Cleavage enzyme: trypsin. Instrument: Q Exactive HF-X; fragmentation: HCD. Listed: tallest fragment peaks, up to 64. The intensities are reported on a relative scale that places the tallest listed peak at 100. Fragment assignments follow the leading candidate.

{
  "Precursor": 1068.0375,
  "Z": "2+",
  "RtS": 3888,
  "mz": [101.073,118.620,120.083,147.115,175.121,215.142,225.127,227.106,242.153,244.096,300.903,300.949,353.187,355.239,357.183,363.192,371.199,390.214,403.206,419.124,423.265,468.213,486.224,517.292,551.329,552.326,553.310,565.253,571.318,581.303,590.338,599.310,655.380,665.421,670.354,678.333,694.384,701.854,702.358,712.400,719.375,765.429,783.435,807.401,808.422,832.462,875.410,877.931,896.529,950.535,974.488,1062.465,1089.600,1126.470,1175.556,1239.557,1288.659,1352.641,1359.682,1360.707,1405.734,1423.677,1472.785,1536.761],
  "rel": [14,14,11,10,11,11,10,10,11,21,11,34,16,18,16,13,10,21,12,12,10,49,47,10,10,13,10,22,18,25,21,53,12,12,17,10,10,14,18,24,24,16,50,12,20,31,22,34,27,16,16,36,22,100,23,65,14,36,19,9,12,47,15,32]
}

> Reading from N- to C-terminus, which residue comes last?
Lysine (K).

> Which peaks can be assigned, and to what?
101.073,imm Q
147.115,y1
215.142,a2
225.127,b2-H2O
242.153,int(LQ)
244.096,int(QD)
353.187,b3-H2O
355.239,int(AILG)
357.183,int(LQD)
363.192,y3
371.199,b3
468.213,b4-H2O
486.224,b4
565.253,y5
571.318,a5
581.303,b5-H2O
599.310,b5
678.333,y6
694.384,b6-H2O
712.400,b6
765.429,b7-H2O
783.435,b7
1062.465,y10-CH4SO
1126.470,y10
1175.556,y11-CH4SO
1239.557,y11
1352.641,y12
1359.682,y13-CH4SO
1423.677,y13
1536.761,y14

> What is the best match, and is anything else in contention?
ELQDIIAILGM(ox)DELSDSEK
Match confidence: high

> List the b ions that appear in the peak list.
b3, b4, b5, b6 and b7.

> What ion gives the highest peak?
m/z 1126.470 represents y10, namely the last 10 residues (GMDELSDSEK), charge 1+.

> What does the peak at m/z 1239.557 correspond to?
m/z 1239.557 corresponds to y11, i.e. the last 11 residues (LGMDELSDSEK), charge 1+.